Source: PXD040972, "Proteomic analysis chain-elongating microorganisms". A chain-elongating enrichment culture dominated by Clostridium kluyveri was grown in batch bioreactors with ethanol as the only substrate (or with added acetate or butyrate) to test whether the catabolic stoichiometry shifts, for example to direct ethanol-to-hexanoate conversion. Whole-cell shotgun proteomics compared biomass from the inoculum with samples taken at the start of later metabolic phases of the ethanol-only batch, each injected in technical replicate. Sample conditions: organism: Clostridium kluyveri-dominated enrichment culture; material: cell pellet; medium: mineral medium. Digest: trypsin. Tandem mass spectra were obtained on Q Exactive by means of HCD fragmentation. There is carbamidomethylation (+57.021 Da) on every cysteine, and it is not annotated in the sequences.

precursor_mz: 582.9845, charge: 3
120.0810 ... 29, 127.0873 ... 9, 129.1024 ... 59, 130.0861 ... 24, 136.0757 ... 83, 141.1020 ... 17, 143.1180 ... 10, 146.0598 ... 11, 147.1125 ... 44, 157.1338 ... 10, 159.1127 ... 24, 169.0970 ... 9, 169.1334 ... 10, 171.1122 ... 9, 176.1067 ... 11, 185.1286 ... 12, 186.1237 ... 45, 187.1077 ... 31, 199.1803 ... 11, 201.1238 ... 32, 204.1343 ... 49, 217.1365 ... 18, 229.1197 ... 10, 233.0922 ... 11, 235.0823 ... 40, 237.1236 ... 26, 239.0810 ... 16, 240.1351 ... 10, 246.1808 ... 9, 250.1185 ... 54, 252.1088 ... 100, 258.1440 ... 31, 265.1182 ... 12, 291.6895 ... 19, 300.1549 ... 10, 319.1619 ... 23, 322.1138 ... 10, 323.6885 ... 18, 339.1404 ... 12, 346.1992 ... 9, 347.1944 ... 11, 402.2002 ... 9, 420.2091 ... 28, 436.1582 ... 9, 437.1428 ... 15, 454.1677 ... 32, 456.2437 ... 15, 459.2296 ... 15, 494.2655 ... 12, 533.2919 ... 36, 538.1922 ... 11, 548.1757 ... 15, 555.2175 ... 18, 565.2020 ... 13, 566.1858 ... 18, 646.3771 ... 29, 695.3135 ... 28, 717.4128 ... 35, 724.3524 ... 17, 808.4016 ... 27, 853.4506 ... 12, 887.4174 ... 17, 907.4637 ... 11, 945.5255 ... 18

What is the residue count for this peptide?
Residues: 15.

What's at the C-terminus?
That is lysine (K).

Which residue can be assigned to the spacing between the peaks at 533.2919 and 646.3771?
For a gap of 113.0852, the match is leucine or isoleucine (L/I), with residue mass 113.0841.

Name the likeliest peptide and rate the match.
RKEM[+15.9949]LQDIAILTDGK [99%]

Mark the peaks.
[(129.10, "y1-H2O"), (130.09, "y1-NH3"), (147.11, "y1"), (186.12, "y2-H2O"), (187.11, "y2-NH3"), (204.13, "y2"), (258.14, "y5-H2O²⁺"), (300.15, "int. DIA"), (319.16, "y3"), (323.69, "y6²⁺"), (402.20, "y4-H2O"), (420.21, "y4"), (459.23, "b7²⁺"), (533.29, "y5"), (646.38, "y6"), (717.41, "y7"), (853.45, "b7-CH4SO"), (945.53, "y9")]

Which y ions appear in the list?
y1, y2, y3, y4, y5, y6, y7 and y9.